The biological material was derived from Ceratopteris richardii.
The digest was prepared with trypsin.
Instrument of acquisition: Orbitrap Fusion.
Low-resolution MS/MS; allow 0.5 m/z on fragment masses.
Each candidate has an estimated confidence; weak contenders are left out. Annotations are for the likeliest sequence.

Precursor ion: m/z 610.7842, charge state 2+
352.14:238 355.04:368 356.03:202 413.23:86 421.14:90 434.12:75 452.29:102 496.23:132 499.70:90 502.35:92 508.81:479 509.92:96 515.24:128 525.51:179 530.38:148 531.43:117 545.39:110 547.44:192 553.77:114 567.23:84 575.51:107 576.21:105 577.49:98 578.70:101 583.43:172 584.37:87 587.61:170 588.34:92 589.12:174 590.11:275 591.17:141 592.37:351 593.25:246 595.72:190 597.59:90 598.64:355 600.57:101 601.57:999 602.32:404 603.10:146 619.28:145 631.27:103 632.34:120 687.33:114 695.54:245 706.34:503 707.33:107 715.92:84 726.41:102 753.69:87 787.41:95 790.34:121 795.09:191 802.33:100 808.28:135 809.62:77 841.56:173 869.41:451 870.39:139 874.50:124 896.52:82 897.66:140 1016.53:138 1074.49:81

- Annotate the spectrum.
  y(4) 434.12 | y(6) 619.28 | y(7) 706.34 | y(8) 869.41 | y(9) 1016.53 | y(9)^2+ 508.81 | b(3) 352.14 | b(4) 515.24 | b(7) 787.41 | b(10) 1074.49 | prec-H2O^2+ 601.57 | y(7) 13C 707.33

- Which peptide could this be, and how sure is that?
  GFFYSGQTGEK
Probability correct: 99%

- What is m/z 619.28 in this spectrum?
  That's y(6) at m/z 619.28, in other words the last 6 residues (GQTGEK), charge 1+.

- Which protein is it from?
  Actin-interacting protein 1-2 (KP509_03G102300, A0A8T2V6Q8), residues 213 to 223.